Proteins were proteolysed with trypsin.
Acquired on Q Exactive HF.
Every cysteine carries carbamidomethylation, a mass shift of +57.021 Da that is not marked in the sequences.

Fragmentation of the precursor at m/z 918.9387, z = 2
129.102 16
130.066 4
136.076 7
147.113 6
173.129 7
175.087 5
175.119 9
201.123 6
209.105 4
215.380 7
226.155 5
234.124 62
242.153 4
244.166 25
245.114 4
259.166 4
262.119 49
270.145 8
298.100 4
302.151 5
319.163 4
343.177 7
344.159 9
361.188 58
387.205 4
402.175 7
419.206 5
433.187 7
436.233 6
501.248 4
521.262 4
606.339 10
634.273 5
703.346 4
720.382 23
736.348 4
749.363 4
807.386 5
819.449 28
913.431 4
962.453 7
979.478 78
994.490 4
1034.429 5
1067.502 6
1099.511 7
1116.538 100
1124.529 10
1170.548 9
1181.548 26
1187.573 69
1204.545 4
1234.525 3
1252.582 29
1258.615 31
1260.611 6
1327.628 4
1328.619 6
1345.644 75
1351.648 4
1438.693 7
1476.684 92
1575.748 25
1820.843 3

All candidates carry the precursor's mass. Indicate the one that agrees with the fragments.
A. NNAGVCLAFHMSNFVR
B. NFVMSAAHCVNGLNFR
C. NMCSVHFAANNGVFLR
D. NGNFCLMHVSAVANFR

Candidate B, NFVMSAAHCVNGLNFR. Matched b and y ions per candidate: 1 for A, 14 for B, 2 for C and 4 for D.

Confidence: 0.99
Fragment ions: 175.12 is y1, 209.11 is internal-AH, 234.12 is a2, 262.12 is b2, 298.10 is internal-HC, 343.18 is b3-H2O, 344.16 is b3-NH3, 361.19 is b3, 419.21 is y3-NH3, 436.23 is y3, 606.34 is y5, 720.38 is y6, 819.45 is y7, 962.45 is y8-NH3, 979.48 is y8, 1099.51 is y9-NH3, 1116.54 is y9, 1170.55 is y10-NH3, 1187.57 is y10, 1258.62 is y11, 1327.63 is y12-H2O, 1328.62 is y12-NH3, 1345.64 is y12, 1476.68 is y13, 1575.75 is y14